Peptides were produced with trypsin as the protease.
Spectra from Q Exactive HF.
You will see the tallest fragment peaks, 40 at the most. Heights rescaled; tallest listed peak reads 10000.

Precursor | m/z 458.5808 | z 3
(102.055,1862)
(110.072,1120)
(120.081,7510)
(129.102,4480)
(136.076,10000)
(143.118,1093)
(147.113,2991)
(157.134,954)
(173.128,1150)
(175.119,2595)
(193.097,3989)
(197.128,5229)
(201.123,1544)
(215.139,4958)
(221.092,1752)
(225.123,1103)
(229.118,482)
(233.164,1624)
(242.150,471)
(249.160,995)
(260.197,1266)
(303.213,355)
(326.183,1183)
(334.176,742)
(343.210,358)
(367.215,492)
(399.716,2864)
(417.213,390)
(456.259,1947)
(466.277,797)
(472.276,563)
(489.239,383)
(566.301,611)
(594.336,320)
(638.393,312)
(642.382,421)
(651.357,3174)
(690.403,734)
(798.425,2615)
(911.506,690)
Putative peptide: EIGYLFGQYRK
Conf.: 99%
Other contenders: none found
Modifications: none
Calculated monoisotopic mass: 1372.7139 Da
Precursor mass error: +4.8 ppm
Intensity explained: 71%
Bonds covered: 8 of 10
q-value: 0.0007
Measured neutral mass: 1372.721 Da
Residues the ladder does not order: E1-I2, G3-Y4
Explained peaks:
(102.055,1862) a1
(110.072,1120) unassigned
(120.081,7510) imm F
(129.102,4480) y1-H2O
(136.076,10000) imm Y
(143.118,1093) unassigned
(147.113,2991) y1
(157.134,954) unassigned
(173.128,1150) unassigned
(175.119,2595) unassigned
(193.097,3989) internal GY-CO
(197.128,5229) unassigned
(201.123,1544) unassigned
(215.139,4958) a2
(221.092,1752) internal GY
(225.123,1103) b2-H2O
(229.118,482) unassigned
(233.164,1624) unassigned
(242.150,471) unassigned
(249.160,995) unassigned
(260.197,1266) unassigned
(303.213,355) y2
(326.183,1183) y5++
(334.176,742) internal IGY
(343.210,358) unassigned
(367.215,492) unassigned
(399.716,2864) y6++
(417.213,390) unassigned
(456.259,1947) y7++
(466.277,797) y3
(472.276,563) unassigned
(489.239,383) unassigned
(566.301,611) y9++
(594.336,320) y4
(638.393,312) unassigned
(642.382,421) unassigned
(651.357,3174) y5
(690.403,734) unassigned
(798.425,2615) y6
(911.506,690) y7